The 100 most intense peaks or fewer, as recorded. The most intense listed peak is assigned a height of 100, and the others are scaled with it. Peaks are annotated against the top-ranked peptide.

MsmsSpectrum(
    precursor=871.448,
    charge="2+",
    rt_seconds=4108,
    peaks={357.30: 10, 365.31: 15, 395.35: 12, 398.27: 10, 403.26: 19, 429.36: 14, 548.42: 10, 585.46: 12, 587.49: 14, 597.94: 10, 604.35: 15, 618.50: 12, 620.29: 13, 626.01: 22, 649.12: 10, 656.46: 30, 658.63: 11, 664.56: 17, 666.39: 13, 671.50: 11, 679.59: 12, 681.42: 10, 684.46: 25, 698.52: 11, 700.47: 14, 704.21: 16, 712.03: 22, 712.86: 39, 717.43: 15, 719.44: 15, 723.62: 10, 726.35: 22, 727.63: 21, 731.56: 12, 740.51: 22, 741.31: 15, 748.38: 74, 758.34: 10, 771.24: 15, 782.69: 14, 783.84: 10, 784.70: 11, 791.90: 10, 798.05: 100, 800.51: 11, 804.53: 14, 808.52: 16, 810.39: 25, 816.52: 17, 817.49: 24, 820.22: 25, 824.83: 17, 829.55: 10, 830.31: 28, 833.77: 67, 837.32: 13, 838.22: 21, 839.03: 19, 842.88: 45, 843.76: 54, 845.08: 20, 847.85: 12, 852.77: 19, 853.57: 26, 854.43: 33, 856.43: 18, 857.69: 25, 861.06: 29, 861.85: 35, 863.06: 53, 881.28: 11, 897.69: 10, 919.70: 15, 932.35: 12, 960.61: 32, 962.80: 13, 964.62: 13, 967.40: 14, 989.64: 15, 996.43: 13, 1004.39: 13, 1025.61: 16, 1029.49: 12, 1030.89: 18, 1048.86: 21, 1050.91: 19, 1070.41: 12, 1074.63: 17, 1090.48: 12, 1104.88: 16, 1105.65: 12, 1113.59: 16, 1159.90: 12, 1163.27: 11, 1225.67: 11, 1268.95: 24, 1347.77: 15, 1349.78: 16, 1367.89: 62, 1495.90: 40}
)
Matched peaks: 1367.89 b14, 1495.90 b16, 1268.95 b13, 1025.61 b10, 1349.78 b14-H2O, 717.43 y8, 1347.77 y14, 395.35 b4, 698.52 b7, 357.30 y4-H2O
Proposed peptides:
- LAPITSDPTEATAVGAVE (confidence 75%)
Measured neutral mass: 1740.881 Da

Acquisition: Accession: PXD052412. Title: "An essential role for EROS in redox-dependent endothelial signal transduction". Sample species: Homo sapiens. Cleavage enzyme: trypsin. Instrument and fragmentation method: LTQ Orbitrap Elite, CID. The fragment scans are low resolution (about ±0.5 m/z).